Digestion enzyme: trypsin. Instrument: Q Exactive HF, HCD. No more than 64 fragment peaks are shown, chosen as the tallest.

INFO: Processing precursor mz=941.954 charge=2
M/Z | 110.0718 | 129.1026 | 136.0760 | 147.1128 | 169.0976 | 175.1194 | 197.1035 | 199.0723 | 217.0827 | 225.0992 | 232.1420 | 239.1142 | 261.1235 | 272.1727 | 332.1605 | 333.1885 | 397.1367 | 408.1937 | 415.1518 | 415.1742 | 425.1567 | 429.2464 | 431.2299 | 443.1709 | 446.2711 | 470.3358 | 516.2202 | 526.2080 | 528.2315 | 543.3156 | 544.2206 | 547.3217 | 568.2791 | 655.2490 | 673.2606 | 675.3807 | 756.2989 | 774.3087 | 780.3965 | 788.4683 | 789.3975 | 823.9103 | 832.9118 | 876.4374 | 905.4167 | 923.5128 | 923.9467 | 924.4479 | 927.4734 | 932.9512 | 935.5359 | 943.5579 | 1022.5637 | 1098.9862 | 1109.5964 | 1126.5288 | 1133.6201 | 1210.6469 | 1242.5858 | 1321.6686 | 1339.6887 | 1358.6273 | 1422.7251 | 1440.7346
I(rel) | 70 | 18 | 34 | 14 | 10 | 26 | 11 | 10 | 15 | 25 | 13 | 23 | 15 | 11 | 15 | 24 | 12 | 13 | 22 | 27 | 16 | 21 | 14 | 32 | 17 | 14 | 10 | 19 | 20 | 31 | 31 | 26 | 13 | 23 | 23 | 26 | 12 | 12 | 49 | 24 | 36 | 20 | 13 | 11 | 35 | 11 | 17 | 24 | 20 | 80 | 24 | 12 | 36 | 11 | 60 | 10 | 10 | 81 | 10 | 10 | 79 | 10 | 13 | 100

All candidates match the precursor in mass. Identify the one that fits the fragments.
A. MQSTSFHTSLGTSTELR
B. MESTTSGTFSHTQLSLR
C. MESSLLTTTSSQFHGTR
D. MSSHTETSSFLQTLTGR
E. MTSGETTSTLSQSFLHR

Which one? D, MSSHTETSSFLQTLTGR.

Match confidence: 0.99
Peak identities:
immonium H	110.0718
y1	175.1194
internal SH-CO	197.1035
internal SH	225.0992
y2	232.1420
internal HT	239.1142
y3	333.1885
a4	415.1742
b4-H2O	425.1567
y4-NH3	429.2464
b4	443.1709
y4	446.2711
b5-H2O	526.2080
b5	544.2206
y5	547.3217
b6-H2O	655.2490
b6	673.2606
y6	675.3807
b7-H2O	756.2989
b7	774.3087
y14-H2O^2	780.3965
y7	788.4683
y14^2	789.3975
y15-H2O^2	823.9103
y15^2	832.9118
y16^2	876.4374
p-H2O^2	932.9512
y8	935.5359
y9	1022.5637
y10	1109.5964
y11	1210.6469
y12-H2O	1321.6686
y12	1339.6887
y13-H2O	1422.7251
y13	1440.7346